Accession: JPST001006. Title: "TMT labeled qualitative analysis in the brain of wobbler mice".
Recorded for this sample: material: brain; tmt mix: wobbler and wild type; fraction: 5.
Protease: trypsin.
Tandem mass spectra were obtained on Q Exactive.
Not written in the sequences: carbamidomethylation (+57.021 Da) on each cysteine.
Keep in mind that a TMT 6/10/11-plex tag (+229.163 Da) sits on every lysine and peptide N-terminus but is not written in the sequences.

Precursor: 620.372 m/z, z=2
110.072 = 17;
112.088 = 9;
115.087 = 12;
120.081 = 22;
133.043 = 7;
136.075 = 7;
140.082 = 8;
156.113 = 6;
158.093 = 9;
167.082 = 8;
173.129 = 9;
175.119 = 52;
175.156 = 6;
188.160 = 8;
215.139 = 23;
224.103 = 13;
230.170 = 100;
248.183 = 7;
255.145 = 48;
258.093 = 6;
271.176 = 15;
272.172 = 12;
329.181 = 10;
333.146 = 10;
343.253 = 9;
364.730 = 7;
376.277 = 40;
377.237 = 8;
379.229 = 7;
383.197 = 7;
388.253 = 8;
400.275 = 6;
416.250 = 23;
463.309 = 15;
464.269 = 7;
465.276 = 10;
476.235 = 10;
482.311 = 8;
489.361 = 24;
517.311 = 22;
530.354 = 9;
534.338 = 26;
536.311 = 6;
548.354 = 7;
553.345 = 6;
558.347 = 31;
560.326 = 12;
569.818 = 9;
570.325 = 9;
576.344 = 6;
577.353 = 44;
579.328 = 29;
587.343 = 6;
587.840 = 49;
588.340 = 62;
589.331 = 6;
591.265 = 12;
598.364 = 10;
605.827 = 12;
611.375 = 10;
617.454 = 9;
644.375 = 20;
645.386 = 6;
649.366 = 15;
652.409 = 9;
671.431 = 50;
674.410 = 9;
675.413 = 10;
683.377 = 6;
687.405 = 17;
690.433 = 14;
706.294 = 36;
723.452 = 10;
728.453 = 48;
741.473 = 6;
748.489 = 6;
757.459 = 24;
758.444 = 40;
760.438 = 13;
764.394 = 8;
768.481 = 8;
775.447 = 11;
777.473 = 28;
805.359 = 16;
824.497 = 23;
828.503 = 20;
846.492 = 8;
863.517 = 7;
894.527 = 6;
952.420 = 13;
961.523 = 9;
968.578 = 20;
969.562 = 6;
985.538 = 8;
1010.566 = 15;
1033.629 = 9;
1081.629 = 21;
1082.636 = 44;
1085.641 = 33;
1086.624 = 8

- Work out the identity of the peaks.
  230.170 is cleaved tag | 588.340 is b3 | 175.119 is y1 | 255.145 is y2-NH3 | 758.444 is b5 | 416.250 is b1 | 824.497 is y8 | 968.578 is b7 | 687.405 is b4 | 272.172 is y2 | 611.375 is p-H2O^2 | 723.452 is y7 | 465.276 is y4-NH3 | 570.325 is b3-H2O | 158.093 is y1-NH3 | 652.409 is y6 | 112.088 is imm(R-NH3) | 388.253 is a1 | 482.311 is y4 | 553.345 is y5

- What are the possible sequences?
  * WTAVAPLPR (0.99)